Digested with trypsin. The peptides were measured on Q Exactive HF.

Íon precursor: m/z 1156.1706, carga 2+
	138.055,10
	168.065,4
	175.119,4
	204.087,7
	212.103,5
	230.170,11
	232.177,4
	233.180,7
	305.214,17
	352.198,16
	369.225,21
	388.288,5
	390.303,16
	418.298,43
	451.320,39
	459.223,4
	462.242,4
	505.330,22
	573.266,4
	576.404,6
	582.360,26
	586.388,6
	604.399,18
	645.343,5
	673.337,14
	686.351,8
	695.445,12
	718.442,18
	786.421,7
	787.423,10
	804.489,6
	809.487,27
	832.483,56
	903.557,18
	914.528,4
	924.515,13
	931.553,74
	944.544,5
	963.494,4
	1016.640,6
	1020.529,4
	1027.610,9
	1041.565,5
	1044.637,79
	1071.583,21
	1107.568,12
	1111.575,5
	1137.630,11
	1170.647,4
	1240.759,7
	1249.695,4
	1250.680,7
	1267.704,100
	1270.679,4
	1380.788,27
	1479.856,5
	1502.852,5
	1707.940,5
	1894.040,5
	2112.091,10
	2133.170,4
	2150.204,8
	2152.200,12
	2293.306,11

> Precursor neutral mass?
Neutral mass: 2310.327 Da; formula: (m/z − 1.00728) × 2.

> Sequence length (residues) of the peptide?
Length: 15 residues.

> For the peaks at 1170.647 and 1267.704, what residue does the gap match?
The residue matching the gap of 97.057 is proline (P), residue mass 97.053.

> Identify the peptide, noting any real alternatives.
(+304.21)-ISVNNVLPVFDNLMK(+304.21) (0.99)

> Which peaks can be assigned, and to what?
- 305.214: whole tag
- 390.303: a1
- 418.298: b1
- 451.320: y1
- 459.223: internal-PVFD
- 505.330: b2
- 573.266: internal-PVFDN
- 576.404: a3
- 582.360: y2
- 586.388: b3-18
- 604.399: b3
- 686.351: internal-PVFDNL
- 695.445: y3
- 718.442: b4
- 804.489: a5
- 809.487: y4
- 832.483: b5
- 903.557: a6
- 914.528: b6-17
- 924.515: y5
- 931.553: b6
- 1016.640: a7
- 1027.610: b7-17
- 1044.637: b7
- 1071.583: y6
- 1170.647: y7
- 1240.759: b9
- 1249.695: y8-18
- 1250.680: y8-17
- 1267.704: y8
- 1380.788: y9
- 1479.856: y10
- 1502.852: b11
- 1707.940: y12
- 1894.040: y14

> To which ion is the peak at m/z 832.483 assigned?
m/z 832.483 is b5: the first 5 residues (ISVNN), charge 1+.

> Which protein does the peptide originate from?
Cathepsin D (Ctsd, A6HY44), residues 201 to 215.

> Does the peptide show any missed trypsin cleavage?
The peptide contains none.

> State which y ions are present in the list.
y1, y2, y3, y4, y5, y6, y7, y8, y9, y10, y12 and y14.